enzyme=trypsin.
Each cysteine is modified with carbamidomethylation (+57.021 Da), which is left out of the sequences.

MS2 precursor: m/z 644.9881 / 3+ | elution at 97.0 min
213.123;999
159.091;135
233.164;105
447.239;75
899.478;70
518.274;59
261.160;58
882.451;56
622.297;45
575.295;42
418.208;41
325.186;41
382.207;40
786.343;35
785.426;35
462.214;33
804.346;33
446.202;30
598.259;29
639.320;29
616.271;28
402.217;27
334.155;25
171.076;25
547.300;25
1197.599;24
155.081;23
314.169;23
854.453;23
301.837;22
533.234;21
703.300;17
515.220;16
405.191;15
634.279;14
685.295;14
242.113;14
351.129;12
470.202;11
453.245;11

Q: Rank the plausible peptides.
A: IFWAGPLNPGSGFSTSTPP (confident, 99%)

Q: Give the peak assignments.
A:
213.123,y2
159.091,immonium W
233.164,a2
447.239,b3
899.478,b8
518.274,b4
261.160,b2
882.451,b8-NH3
575.295,b5
325.186,int. PLN
382.207,int. GPLN
785.426,b7
462.214,int. FWAG
446.202,int. PGSGF
639.320,precursor-NH3^3
334.155,int. FW
547.300,a5
1197.599,b12
155.081,int. GP
314.169,y3
533.234,int. PGSGFS
405.191,int. FWA
242.113,int. PGS

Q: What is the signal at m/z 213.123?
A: That's y2 at m/z 213.123, in other words the last 2 residues (PP), charge 1+.